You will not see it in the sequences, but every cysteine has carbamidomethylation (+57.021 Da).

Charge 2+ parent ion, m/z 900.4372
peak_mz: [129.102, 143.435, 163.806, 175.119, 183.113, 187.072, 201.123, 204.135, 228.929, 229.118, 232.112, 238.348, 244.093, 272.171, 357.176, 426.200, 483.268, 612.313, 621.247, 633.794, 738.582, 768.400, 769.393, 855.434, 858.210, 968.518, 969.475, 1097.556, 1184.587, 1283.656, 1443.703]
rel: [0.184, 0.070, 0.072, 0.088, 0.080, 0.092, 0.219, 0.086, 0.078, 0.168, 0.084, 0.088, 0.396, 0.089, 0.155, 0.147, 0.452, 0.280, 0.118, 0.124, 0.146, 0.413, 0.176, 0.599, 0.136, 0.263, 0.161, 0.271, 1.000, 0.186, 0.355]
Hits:
#1 DAGLCVSELSGVEPNPR	confident, 99%
Modified residues: only the fixed ones
Formula: C74H122N22O28S
Calculated mass: 1798.8520 Da
Error: +4.4 ppm
Matched intensity: 75%
Taxon: Anaerostipes caccae
Measured neutral mass: 1798.860 Da
Residues the ladder does not order: D1-A2, G11-V12, P14-N15
Peak labels:
- y1+, 175.119
- y2+, 272.171
- y4+, 483.268
- y5+, 612.313
- y7+, 768.400
- y8+, 855.434
- y9+, 968.518
- y10+, 1097.556
- y11+, 1184.587
- y12+, 1283.656
- y13+, 1443.703
- b2+, 187.072
- b3+, 244.093
- b4+, 357.176
- internal-LS-H2O, 183.113
- internal-LS, 201.123
- internal-VE, 229.118

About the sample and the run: Organisms in this study: Anaerostipes caccae and Pseudoramibacter alactolyticus. Recorded for this sample: material: cells; time: mid-exponential phase. The sample was digested using trypsin. Run on Q Exactive, fragmented with HCD.